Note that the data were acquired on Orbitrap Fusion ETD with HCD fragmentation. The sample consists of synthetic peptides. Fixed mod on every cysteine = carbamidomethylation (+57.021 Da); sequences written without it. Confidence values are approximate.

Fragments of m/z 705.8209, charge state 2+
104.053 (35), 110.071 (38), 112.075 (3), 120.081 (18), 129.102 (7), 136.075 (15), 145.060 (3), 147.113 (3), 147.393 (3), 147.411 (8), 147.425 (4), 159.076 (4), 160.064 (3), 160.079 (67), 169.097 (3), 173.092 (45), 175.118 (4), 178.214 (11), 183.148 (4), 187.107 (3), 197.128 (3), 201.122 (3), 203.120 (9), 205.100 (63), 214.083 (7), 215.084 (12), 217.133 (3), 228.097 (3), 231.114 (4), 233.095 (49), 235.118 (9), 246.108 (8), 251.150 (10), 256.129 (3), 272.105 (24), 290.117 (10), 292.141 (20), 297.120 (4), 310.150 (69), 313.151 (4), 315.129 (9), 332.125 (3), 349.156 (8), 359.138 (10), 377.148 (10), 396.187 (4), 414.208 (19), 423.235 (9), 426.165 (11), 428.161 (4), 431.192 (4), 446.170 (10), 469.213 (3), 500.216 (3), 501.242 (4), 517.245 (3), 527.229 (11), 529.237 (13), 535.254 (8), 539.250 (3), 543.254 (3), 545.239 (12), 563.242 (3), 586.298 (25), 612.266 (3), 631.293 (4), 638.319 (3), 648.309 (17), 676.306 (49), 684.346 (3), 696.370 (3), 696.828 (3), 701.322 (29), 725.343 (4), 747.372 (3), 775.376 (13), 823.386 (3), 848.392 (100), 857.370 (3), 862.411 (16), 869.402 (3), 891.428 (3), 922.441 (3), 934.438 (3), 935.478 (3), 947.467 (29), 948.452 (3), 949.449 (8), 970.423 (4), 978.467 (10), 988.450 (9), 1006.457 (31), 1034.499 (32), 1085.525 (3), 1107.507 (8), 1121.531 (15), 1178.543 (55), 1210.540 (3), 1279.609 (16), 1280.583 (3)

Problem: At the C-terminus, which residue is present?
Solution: G (glycine).

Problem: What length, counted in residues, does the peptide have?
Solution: The peptide has 13 residues.

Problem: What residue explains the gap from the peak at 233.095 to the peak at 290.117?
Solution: The spacing of 57.022 matches glycine (G), whose residue mass is 57.021.

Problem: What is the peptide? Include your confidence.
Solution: MTGSSVFDYIHPG (confidence 99%)

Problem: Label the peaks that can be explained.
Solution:
m/z 104.053: immonium M
m/z 110.071: immonium H
m/z 120.081: immonium F
m/z 136.075: immonium Y
m/z 145.060: int. GS
m/z 159.076: int. TG
m/z 169.097: int. SV-H2O
m/z 173.092: y(2)
m/z 187.107: int. SV
m/z 205.100: a(2)
m/z 215.084: b(2)-H2O
m/z 228.097: int. TGS-H2O
m/z 233.095: b(2)
m/z 235.118: int. HP
m/z 246.108: int. TGS
m/z 251.150: int. IH
m/z 272.105: b(3)-H2O
m/z 290.117: b(3)
m/z 292.141: y(3)-H2O
m/z 310.150: y(3)
m/z 349.156: a(4)
m/z 359.138: b(4)-H2O
m/z 377.148: b(4)
m/z 414.208: int. YIH
m/z 423.235: y(4)
m/z 426.165: int. FDY
m/z 446.170: b(5)-H2O
m/z 529.237: int. DYIH
m/z 535.254: a(6)
m/z 539.250: int. FDYI
m/z 545.239: b(6)-H2O
m/z 563.242: b(6)
m/z 586.298: y(5)
m/z 631.293: y(12)-H2O 2+
m/z 701.322: y(6)
m/z 848.392: y(7)
m/z 947.467: y(8)
m/z 1034.499: y(9)
m/z 1121.531: y(10)
m/z 1178.543: y(11)